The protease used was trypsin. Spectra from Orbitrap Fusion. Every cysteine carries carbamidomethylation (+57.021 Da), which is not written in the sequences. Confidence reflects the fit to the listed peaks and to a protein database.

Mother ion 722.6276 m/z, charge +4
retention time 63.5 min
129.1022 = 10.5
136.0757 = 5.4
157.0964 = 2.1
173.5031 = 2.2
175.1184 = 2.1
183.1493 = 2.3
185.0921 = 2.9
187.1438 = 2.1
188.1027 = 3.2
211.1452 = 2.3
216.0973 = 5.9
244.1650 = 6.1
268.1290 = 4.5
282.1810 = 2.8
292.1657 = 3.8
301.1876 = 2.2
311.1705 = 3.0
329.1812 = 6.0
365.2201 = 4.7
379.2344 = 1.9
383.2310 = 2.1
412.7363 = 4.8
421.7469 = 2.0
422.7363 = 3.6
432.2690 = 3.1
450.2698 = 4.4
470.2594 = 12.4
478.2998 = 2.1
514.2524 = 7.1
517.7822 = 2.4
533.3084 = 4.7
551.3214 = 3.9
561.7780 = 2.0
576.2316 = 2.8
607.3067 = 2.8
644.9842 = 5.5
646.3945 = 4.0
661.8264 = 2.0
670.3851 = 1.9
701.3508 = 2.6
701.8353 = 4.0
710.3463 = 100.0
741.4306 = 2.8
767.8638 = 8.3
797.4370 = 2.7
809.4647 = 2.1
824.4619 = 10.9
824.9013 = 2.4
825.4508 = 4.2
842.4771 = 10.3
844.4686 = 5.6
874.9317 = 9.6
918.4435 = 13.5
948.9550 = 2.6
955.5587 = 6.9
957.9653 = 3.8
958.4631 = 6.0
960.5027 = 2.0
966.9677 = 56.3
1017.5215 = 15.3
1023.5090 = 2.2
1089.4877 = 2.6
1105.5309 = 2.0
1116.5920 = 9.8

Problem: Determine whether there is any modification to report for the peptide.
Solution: No modification to report.

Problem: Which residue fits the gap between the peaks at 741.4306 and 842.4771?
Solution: Observed difference: 101.0465. Matching residue: threonine (T). Residue mass: 101.0477.

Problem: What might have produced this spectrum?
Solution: YKPAPLATLPSTLDPAEYDVSPETRR, probability 99%

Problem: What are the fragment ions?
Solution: 136.0757: imm Y, 157.0964: PS-CO internal, 175.1184: y1, 183.1493: PL-CO internal, 185.0921: PS internal, 211.1452: PL internal, 282.1810: APL internal, 292.1657: b2, 379.2344: PAPL internal, 383.2310: PLAT internal, 412.7363: b8-H2O++, 421.7469: b8++, 422.7363: y7++, 432.2690: y3, 450.2698: PAPLA internal, 514.2524: PSTLD internal, 551.3214: PAPLAT internal, 561.7780: y9++, 576.2316: PAEYD internal, 644.9842: y17+++, 661.8264: y11++, 670.3851: b6, 701.3508: y12-H2O++, 701.8353: y12-NH3++, 710.3463: y12++, 741.4306: b7, 767.8638: y13++, 824.4619: b8-H2O, 825.4508: b8-NH3, 842.4771: b8, 844.4686: y7, 874.9317: y15++, 918.4435: y16++, 955.5587: b9, 957.9653: y17-H2O++, 958.4631: y17-NH3++, 966.9677: y17++, 1023.5090: y18++, 1105.5309: y9-NH3

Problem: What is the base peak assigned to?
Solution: Peak m/z 710.3463 -> y12++: the last 12 residues (PAEYDVSPETRR), charge 2+.

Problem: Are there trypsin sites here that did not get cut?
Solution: 1 altogether: after R25.

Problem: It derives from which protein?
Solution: NADH dehydrogenase [ubiquinone] 1 beta subcomplex subunit 4 (Ndufb4, Q9CQC7), residues 6 to 31.

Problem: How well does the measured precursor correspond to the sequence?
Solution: The error is +1.7 ppm relative to the theoretical m/z of 722.6264.